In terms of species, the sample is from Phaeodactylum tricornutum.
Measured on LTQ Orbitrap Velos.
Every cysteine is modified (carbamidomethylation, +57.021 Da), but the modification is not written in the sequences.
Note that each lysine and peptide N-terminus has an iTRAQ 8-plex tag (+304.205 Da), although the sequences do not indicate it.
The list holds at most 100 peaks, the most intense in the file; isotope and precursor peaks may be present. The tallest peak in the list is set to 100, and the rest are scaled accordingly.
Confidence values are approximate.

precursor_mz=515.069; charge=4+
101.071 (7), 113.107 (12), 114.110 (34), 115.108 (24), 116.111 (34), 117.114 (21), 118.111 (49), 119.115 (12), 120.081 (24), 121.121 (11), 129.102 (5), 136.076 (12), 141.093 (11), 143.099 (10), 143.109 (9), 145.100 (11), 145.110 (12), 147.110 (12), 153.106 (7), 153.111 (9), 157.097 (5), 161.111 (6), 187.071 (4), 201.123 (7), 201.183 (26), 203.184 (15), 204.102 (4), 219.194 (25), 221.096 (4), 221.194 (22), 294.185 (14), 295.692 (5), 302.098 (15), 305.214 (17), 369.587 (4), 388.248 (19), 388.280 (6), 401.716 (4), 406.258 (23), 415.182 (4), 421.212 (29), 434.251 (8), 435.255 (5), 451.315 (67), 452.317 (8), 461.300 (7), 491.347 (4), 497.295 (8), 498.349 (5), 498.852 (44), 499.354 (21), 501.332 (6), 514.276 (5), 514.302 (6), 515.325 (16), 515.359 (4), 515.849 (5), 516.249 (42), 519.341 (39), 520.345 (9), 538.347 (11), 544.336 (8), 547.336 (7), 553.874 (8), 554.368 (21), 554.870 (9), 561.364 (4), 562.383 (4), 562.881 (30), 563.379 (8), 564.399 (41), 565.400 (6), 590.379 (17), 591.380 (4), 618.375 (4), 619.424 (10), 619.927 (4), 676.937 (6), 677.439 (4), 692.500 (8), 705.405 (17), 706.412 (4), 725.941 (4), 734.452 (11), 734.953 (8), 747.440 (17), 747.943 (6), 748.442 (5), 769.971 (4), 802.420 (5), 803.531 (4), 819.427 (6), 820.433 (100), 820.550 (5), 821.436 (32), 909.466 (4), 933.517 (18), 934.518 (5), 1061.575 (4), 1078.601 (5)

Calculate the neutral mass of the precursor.
Computed: 2056.247 Da. Method: (m/z − 1.00728) × 4.

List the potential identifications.
TLADDLQKIK
How sure: 99%
Also possible: none

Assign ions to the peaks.
* 451.32 = y1+
* 564.40 = y2+
* 498.85 = y3++
* 562.88 = y4++
* 619.42 = y5++
* 676.94 = y6++
* 734.45 = y7++
* 769.97 = y8++
* 406.26 = b1+
* 519.34 = b2+
* 590.38 = b3+
* 705.41 = b4+
* 820.43 = b5+
* 933.52 = b6+
* 1061.58 = b7+
* 747.44 = b8++
* 554.37 = y4-NH3++
* 725.94 = y7-NH3++
* 501.33 = b2-H2O+
* 802.42 = b5-H2O+
* 491.35 = a2+
* 562.38 = a3+
* 187.07 = int(AD)
* 302.10 = int(ADD)
* 415.18 = int(LADD)
* 561.36 = int(QK)
* 101.07 = imm. Q
* 305.21 = tag ion
* 113.11 = reporter ion
* 114.11 = reporter ion
* 115.11 = reporter ion
* 116.11 = reporter ion
* 117.11 = reporter ion
* 118.11 = reporter ion
* 119.12 = reporter ion
* 121.12 = reporter ion
* 452.32 = y1+ M+1
* 499.35 = y3++ M+1
* 520.35 = b2+ M+1
* 554.87 = y4-NH3++ M+1
* 563.38 = y4++ M+1
* 565.40 = y2+ M+1
* 591.38 = b3+ M+1
* 619.93 = y5++ M+1
* 677.44 = y6++ M+1
* 706.41 = b4+ M+1
* 734.95 = y7++ M+1
* 747.94 = b8++ M+1
* 748.44 = b8++ M+2
* 821.44 = b5+ M+1
* 934.52 = b6+ M+1

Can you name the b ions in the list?
b1, b2, b3, b4, b5, b6, b7 and b8.

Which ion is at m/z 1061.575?
The ion at m/z 1061.575 is b7+, corresponding to the first 7 residues (TLADDLQ), charge 1+.

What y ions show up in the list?
y1, y2, y3, y4, y5, y6, y7 and y8.